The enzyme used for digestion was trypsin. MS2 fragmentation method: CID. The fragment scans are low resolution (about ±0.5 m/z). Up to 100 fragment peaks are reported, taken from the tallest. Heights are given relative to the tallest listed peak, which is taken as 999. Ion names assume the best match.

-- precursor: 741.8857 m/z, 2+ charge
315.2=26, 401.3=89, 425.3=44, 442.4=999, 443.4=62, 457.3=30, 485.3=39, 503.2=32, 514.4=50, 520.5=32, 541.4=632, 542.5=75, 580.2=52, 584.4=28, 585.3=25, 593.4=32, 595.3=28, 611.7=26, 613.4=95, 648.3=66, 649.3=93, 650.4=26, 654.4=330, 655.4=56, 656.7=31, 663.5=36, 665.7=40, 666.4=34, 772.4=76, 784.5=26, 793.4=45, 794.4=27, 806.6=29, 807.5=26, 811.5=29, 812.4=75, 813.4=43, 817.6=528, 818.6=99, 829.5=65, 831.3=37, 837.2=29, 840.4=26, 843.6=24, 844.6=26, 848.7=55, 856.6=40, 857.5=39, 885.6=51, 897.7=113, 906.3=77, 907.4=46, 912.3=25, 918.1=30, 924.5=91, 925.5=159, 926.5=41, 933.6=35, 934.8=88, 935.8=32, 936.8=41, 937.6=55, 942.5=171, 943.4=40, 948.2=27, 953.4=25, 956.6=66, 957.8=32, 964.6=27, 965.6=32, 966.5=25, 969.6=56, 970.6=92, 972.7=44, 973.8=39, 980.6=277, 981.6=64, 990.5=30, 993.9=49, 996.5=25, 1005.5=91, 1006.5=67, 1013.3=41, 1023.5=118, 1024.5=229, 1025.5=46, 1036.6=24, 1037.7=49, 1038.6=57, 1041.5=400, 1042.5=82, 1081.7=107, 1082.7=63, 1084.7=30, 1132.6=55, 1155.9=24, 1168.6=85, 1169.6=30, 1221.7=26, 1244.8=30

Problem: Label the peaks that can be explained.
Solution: y4 442.4 | y5 +V 541.4 | y6 +I 654.4 | y7 +Y 817.6 | y8 +Y 980.6 | y9 +T 1081.7 | y10 +S 1168.6 | b3 +ANE 315.2 | b5 +ST 503.2 | b6 +Y 666.4 | b8 +YI 942.5 | b9 +V 1041.5 | b5-H2O 485.3 | b6-H2O 648.3 | b7-NH3 812.4 | b8-H2O 924.5 | b8-NH3 925.5 | b9-H2O 1023.5 | b9-NH3 1024.5 | y11(2+) or b6-NH3 649.3 | y4 13C 443.4 | y5 13C 542.5 | y6 13C 655.4 | b7-NH3 13C 813.4 | y7 13C 818.6 | b8-NH3 13C 926.5 | b8 13C 943.4 | y8 13C 981.6 | b9-NH3 13C 1025.5 | b9 13C 1042.5 | y9 13C 1082.7 | y10 13C 1169.6

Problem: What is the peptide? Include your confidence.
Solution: ANESTYYIVPGIR
Match confidence: 99%
Alternative assignments: none in contention

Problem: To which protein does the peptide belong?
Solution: Transporter (Bd0260, Q6MR39, Bdellovibrio bacteriovorus), residues 212 to 224.

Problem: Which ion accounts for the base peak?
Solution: The signal at m/z 442.4 is annotated y4: the last 4 residues (PGIR), charge 1+.

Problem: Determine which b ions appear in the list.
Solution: b3, b5, b6, b8 and b9.

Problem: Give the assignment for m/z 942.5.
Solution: Peak m/z 942.5 -> b8: the first 8 residues (ANESTYYI), charge 1+.